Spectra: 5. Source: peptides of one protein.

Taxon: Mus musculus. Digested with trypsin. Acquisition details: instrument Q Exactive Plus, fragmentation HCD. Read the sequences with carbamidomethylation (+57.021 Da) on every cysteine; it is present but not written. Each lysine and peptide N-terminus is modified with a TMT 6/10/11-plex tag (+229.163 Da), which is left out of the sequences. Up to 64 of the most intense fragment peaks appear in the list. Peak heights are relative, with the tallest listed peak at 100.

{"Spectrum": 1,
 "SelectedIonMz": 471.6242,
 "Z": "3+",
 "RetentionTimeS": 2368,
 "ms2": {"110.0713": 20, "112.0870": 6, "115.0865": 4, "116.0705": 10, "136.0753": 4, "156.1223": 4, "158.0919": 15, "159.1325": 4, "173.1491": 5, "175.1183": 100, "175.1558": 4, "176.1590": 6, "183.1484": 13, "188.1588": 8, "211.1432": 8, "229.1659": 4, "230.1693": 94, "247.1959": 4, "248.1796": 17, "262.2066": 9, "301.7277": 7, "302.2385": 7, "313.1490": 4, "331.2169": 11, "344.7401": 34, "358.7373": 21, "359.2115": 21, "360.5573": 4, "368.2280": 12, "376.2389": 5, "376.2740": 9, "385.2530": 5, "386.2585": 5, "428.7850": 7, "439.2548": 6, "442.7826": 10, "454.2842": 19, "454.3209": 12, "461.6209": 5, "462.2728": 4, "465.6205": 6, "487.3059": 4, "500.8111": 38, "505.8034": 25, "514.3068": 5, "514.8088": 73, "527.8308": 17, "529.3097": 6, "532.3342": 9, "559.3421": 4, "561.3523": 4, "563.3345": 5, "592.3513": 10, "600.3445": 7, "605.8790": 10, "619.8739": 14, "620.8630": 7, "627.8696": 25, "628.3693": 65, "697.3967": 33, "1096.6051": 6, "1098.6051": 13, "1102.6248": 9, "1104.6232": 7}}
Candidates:
  EKPAGSPIR, 0.99
Annotated peaks:
112.09	imm(R-NH3)
158.09	y1-NH3
175.12	y1
183.15	int. PI-CO
211.14	int. PI
230.17	cleaved tag
313.15	int. PAGS
331.22	a1
358.74	b2++
359.21	b1
368.23	y3-NH3
385.25	y3
442.78	b4++
465.62	precursor-H2O+++
505.80	b6-H2O++
514.81	b6++
527.83	y8++
529.31	y5
563.33	b7++
600.34	y6
619.87	b8++
697.40	y7

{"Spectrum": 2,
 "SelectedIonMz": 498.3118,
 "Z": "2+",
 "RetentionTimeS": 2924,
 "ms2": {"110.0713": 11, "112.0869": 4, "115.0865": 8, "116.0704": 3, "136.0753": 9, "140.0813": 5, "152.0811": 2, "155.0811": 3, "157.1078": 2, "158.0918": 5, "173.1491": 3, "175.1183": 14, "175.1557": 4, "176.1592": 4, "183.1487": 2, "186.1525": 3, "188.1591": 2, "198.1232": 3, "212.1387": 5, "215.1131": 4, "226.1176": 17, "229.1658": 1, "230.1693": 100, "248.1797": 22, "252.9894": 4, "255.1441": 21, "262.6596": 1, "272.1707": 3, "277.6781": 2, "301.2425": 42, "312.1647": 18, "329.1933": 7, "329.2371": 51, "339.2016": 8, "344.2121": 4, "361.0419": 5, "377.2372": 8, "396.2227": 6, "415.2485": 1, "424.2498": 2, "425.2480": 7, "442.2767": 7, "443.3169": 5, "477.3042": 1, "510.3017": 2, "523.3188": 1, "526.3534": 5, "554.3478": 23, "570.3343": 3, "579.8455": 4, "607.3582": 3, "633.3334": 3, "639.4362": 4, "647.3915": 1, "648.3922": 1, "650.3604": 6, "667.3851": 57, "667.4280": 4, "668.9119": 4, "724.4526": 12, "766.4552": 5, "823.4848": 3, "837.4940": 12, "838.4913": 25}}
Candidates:
  VPQLGPR, 0.99
Annotated peaks:
112.09	imm(R-NH3)
155.08	int. GP
157.11	y1-H2O
158.09	y1-NH3
175.12	y1
198.12	int. PQ-CO
226.12	int. PQ
230.17	cleaved tag
255.14	y2-NH3
272.17	y2
301.24	a1
312.16	y3-NH3
329.19	y3
329.24	b1
339.20	int. PQL
396.22	int. PQLG
425.25	y4-NH3
442.28	y4
526.35	a3
554.35	b3
570.33	y5
639.44	a4
650.36	y6-NH3
667.39	y6
667.43	b4
724.45	b5

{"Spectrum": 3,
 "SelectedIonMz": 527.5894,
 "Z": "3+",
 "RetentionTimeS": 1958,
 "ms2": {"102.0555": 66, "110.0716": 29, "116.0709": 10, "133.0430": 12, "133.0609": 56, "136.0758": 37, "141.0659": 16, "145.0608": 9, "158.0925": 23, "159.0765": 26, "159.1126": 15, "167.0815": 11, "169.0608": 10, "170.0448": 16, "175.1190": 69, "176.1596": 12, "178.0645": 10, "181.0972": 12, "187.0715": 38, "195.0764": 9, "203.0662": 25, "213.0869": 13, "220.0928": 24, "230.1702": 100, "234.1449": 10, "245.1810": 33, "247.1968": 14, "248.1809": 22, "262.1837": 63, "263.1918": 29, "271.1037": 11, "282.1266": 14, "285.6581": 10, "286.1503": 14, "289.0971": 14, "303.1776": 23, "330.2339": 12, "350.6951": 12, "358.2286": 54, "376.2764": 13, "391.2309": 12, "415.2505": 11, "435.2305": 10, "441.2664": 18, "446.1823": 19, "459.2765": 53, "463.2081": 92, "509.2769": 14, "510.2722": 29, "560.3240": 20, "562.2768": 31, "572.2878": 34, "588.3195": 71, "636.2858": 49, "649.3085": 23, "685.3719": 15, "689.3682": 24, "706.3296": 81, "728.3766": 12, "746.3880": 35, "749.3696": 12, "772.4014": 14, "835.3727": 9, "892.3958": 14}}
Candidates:
  QTETGEGSVCQR, 0.99
Annotated peaks:
102.06	imm(E)
133.04	imm(C(cam))
141.07	int. TG-H2O
145.06	int. GS
158.09	y1-NH3
159.08	int. TG
169.06	int. GE-H2O
175.12	y1
187.07	int. GE
230.17	cleaved tag
286.15	y2-NH3
289.10	int. CQ
303.18	y2
330.23	a1
358.23	b1
441.27	b2-H2O
446.18	y3-NH3
459.28	b2
463.21	y3
560.32	a3
562.28	y4
588.32	b3
649.31	y5
689.37	b4
706.33	y6
728.38	b5-H2O
746.39	b5
835.37	y7
892.40	y8

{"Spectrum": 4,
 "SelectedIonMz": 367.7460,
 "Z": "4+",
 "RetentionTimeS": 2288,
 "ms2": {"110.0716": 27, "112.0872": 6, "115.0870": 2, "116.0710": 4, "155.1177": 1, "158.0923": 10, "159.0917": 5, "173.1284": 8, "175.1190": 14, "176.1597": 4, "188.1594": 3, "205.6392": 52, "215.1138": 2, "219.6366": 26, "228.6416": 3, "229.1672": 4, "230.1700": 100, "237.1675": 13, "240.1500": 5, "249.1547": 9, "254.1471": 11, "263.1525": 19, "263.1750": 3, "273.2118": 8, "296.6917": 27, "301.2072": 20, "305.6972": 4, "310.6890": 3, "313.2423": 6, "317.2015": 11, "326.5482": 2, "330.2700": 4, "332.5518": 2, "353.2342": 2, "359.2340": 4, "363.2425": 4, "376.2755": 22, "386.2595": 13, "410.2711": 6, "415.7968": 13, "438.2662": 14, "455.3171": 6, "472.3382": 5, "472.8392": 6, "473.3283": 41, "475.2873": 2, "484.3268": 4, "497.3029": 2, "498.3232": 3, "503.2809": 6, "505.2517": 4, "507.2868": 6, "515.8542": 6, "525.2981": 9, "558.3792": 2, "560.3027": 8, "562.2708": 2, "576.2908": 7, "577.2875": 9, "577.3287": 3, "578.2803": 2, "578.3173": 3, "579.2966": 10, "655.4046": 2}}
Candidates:
  AHSLKPK, 0.99
Annotated peaks:
110.07	imm(H)
219.64	b2++
230.17	cleaved tag
237.17	y2++
254.15	b3-H2O++
263.15	b3++
273.21	a1
301.21	b1
310.69	b4-H2O++
332.55	b5+++
363.24	precursor-H2O++++
376.28	y1
410.27	a2
415.80	y3++
438.27	b2
455.32	y2-H2O
472.34	y4++
472.84	y4++ M+1
473.33	y2
497.30	a3
498.32	b5++
507.29	b3-H2O
515.85	y5++
525.30	b3
558.38	int. SLK

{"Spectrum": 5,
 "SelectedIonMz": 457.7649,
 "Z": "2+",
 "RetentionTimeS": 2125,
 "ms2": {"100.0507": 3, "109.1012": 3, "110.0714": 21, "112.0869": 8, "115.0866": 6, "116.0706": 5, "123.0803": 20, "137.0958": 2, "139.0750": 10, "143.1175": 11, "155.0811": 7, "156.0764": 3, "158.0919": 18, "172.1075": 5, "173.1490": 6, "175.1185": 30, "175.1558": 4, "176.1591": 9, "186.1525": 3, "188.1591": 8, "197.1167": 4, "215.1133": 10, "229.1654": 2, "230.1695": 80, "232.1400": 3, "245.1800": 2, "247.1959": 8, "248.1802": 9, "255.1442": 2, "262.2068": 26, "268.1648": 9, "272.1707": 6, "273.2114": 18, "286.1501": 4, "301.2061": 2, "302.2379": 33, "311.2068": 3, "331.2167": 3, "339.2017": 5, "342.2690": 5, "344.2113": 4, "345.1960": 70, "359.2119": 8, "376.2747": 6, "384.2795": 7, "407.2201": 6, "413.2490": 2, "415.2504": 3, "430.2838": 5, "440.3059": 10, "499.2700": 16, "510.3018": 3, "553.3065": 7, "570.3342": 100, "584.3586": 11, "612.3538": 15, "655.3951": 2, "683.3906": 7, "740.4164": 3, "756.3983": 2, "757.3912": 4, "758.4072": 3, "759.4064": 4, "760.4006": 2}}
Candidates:
  DPGLAGR, 0.98
Annotated peaks:
112.09	imm(R-NH3)
158.09	y1-NH3
175.12	y1
215.11	y2-NH3
230.17	cleaved tag
232.14	y2
268.16	int. PGL
286.15	y3-NH3
339.20	int. PGLA
345.20	b1
499.27	b3
553.31	y6-NH3
570.33	y6
584.36	a4
612.35	b4
655.40	a5
683.39	b5
740.42	b6

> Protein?
MAP kinase-activating death domain protein (Madd, Q80U28).